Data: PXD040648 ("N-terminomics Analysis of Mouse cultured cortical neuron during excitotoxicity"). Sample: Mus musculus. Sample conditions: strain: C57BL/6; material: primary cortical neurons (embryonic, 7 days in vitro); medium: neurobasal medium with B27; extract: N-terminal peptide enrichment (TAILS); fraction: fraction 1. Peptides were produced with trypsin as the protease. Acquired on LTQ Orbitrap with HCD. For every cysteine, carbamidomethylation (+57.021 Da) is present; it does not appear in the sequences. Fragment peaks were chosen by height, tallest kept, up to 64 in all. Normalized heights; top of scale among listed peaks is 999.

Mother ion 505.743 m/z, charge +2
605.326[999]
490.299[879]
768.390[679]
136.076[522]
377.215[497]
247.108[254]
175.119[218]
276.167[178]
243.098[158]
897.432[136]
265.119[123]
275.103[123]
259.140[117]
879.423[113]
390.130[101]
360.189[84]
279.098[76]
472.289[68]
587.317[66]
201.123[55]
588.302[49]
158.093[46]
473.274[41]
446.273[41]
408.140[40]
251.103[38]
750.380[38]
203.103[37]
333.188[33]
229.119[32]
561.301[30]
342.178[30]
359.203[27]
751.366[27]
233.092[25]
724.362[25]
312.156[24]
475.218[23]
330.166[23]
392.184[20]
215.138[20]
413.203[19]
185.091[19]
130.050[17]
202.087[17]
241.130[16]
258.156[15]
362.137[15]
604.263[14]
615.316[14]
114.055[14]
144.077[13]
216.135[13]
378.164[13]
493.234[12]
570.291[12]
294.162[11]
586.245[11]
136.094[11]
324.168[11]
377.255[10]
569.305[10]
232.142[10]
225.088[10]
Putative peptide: (ac)-AEYDLTTR 99%
Formula: C43H67N11O17
Theoretical neutral mass: 1009.4716 Da
Explained intensity: 86%
Bond coverage: 7 of 7
From protein: Eukaryotic translation initiation factor 3 subunit E (Eif3e, P60229)
Location: 2-9
Taxon: Mus musculus
Interpreted peaks: 605.326 y5; 490.299 y4; 768.390 y6; 136.076 imm(Y); 377.215 y3; 175.119 y1; 276.167 y2; 243.098 b2; 897.432 y7; 259.140 y2-NH3; 879.423 y7-H2O; 390.130 int EYD-H2O; 360.189 y3-NH3; 279.098 int YD; 472.289 y4-H2O; 587.317 y5-H2O; 201.123 int DL-CO; 588.302 y5-NH3; 158.093 y1-NH3; 473.274 y4-NH3; 408.140 int EYD; 251.103 int YD-CO; 750.380 y6-H2O; 203.103 int TT; 229.119 int DL; 359.203 y3-H2O; 751.366 y6-NH3; 312.156 int DLT-H2O; 330.166 int DLT; 392.184 int YDL; 215.138 int LT; 185.091 int TT-H2O; 258.156 y2-H2O; 114.055 b1; 378.164 a3; 493.234 int YDLT; 294.162 y5-H2O^2+; 225.088 b2-H2O